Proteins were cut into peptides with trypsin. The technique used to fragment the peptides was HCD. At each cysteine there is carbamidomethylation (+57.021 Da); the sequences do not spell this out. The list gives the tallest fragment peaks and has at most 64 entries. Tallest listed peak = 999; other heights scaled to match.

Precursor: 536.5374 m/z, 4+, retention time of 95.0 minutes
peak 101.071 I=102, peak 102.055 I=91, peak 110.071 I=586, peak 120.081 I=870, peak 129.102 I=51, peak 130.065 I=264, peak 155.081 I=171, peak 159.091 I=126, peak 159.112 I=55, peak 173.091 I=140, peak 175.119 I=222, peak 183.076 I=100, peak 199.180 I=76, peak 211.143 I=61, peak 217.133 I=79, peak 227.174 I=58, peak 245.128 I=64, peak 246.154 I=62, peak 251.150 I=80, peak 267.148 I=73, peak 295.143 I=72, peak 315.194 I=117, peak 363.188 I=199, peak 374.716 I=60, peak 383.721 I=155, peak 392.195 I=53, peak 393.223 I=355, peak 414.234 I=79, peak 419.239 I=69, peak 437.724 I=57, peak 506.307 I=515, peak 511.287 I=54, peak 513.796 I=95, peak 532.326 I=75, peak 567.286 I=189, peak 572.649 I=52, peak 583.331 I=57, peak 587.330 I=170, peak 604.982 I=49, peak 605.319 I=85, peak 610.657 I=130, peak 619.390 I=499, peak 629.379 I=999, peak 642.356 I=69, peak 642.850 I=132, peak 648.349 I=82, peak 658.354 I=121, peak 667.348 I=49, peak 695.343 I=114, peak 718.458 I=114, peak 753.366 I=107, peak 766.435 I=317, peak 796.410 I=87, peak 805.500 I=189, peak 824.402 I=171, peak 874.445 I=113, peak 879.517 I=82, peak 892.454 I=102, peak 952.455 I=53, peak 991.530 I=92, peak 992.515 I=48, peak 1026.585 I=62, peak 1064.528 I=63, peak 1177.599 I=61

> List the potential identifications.
- EALDRWAQFFIHPLMIR: confident

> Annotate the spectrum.
629.38: y5
120.08: imm F
110.07: imm H
766.44: y6
175.12: y1
567.29: b5-H2O
824.40: b7-H2O
587.33: y9(2+)
383.72: y6(2+)
173.09: a2
642.85: y10-NH3(2+)
610.66: y14(3+)
159.09: imm W
315.19: y5(2+)
753.37: b6-H2O
101.07: imm Q
183.08: b2-H2O
513.80: y8(2+)
102.06: a1
648.35: y15(3+)
879.52: y7
251.15: int IH
532.33: y4
267.15: int FF-CO
295.14: int FF
419.24: y3
1026.59: y8
211.14: int PL
952.46: b8-H2O

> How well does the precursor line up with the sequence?
Using the theoretical m/z of 536.5372, one obtains an error of +0.4 ppm.

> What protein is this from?
Nardilysin (NRDC, O43847), residues 285 to 301.

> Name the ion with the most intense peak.
The peak at m/z 629.379 is y5: the last 5 residues (PLMIR), charge 1+.